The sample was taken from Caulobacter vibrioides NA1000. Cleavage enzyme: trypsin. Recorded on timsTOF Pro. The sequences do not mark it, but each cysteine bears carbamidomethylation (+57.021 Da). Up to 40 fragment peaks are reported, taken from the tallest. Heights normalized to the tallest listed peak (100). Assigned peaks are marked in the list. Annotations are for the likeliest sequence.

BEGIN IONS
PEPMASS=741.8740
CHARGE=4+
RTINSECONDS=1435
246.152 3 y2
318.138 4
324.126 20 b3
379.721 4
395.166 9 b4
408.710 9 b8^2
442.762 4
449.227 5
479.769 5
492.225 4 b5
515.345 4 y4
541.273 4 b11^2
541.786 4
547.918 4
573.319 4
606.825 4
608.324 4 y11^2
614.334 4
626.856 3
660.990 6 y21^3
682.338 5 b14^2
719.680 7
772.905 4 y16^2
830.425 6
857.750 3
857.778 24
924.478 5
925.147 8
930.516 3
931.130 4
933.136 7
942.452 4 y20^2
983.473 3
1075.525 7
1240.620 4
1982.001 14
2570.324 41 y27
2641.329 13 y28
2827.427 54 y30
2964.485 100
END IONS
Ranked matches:
- HGEAPAPRPAPPQGGGGGSAGGLSQEELRAR [high]
Chemical formula: C123H198N44O42
Calculated mass: 2963.4710 Da
Precursor mass error: -1.4 ppm
Share of listed intensity explained: 43%
Bonds covered: 12 of 30
Source protein: Translation initiation factor IF-2 (infB, Q9AC25)
Location: 69-99
Organism: Caulobacter vibrioides
Residues the ladder does not order: G2-E3, A6-R8, P9-A10, P12-G14, G16-A20, G21-E27, L28-R29, A30-R31